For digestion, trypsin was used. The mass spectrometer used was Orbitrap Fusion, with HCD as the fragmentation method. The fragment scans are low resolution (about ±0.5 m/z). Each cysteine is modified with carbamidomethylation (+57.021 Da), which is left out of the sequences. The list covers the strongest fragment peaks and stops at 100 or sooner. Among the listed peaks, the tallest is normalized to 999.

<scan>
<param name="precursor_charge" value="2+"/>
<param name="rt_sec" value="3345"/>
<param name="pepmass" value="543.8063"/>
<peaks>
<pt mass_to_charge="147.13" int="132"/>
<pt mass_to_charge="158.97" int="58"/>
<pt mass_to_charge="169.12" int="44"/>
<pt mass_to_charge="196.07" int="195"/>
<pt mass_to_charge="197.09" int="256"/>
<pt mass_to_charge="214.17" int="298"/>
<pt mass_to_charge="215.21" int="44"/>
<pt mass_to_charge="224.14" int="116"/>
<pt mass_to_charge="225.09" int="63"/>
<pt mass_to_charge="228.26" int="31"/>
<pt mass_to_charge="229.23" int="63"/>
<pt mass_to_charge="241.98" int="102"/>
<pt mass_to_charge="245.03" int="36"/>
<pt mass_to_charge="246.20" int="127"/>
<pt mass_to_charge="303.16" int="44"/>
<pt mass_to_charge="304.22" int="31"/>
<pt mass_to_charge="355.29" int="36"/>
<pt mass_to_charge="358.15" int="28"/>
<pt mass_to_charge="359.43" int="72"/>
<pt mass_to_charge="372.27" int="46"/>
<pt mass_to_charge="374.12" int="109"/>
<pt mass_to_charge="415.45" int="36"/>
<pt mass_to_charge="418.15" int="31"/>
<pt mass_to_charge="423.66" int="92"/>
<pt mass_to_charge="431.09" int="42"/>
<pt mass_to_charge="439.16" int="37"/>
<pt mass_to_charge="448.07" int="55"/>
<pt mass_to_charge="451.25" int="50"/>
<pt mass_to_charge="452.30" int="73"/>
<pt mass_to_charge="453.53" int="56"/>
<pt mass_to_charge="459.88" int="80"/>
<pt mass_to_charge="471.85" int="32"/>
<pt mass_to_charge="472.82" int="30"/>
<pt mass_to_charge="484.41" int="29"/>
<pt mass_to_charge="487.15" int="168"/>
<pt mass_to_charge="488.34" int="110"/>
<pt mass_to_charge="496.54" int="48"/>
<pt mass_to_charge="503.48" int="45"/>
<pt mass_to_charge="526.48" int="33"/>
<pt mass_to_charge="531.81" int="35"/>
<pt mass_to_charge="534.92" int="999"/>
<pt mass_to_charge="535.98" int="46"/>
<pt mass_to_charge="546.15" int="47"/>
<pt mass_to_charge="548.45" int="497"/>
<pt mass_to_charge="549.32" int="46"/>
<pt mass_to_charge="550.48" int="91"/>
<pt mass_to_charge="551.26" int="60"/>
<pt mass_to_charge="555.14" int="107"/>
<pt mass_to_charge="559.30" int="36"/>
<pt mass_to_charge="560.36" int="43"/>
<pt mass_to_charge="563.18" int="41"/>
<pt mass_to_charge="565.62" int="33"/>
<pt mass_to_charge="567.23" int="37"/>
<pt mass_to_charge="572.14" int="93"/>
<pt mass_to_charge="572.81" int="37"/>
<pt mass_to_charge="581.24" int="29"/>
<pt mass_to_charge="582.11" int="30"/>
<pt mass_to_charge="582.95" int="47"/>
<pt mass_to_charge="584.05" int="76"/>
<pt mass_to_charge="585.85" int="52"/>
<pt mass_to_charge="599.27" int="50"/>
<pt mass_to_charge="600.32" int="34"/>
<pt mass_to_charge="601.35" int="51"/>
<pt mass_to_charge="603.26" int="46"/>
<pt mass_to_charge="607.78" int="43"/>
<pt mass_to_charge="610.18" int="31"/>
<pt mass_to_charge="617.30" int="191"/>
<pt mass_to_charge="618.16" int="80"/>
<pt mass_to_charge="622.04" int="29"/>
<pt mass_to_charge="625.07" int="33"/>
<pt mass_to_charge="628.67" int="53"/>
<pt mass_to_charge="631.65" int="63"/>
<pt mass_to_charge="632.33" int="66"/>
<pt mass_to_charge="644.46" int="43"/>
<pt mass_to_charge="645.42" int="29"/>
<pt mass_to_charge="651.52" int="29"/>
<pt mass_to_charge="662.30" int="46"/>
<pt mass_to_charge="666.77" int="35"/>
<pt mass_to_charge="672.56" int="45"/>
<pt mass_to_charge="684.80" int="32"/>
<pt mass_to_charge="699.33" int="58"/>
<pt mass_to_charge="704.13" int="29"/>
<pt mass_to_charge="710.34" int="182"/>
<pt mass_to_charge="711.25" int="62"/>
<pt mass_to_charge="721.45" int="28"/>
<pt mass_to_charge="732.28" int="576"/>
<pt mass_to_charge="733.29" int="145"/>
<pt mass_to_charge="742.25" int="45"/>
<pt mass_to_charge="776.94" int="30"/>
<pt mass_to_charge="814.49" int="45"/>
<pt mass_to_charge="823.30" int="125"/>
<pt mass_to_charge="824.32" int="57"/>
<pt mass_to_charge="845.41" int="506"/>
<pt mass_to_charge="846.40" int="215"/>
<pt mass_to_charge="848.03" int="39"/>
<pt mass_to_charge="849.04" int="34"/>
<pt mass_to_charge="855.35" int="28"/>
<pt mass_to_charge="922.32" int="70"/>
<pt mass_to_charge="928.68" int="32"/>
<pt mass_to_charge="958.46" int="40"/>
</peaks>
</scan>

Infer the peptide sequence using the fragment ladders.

Precursor neutral mass is 1085.598 Da (m/z 543.8063, charge state 2+).

Reading from the C-terminal end, the y series starts at water plus a proton (19.018):
y1 147.13: +128.11 = K/Q
y2 246.20: +99.07 = V
y? 617.30: +371.10 = an unassigned stretch
y? 732.28: +114.98 = D
y? 845.41: +113.13 = L/I
y? 958.46: +113.05 = L/I
From the last y ion to the whole peptide (MH+): 128.15 = K/Q

b series, N-terminal end first, starting from the mass of a proton (1.007):
b2 241.98: +240.97 = possibly K/Q + L/I (order not shown)
b3 355.29: +113.31 = L/I

Result: (K/Q)LLD[gap 371.10]V(K/Q), incomplete where a mass is shown. I and L are not distinguished.

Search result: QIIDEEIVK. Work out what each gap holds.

The gap of 371.10 is EEI, calculated 371.169.
Whole peptide: calculated 1085.597 Da, measured 1085.598.

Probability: 99%
Matched peaks: [(534.92, "prec-18^2"), (732.28, "y6"), (845.41, "y7"), (214.17, "a2"), (846.40, "y7+i"), (617.30, "y5"), (710.34, "b6-18"), (733.29, "y6+i"), (147.13, "y1"), (246.20, "y2"), (823.30, "b7-18"), (224.14, "b2-18"), (241.98, "b2"), (423.66, "y7^2"), (618.16, "y5+i"), (452.30, "b4-18"), (958.46, "y8"), (355.29, "b3"), (581.24, "b5-18")]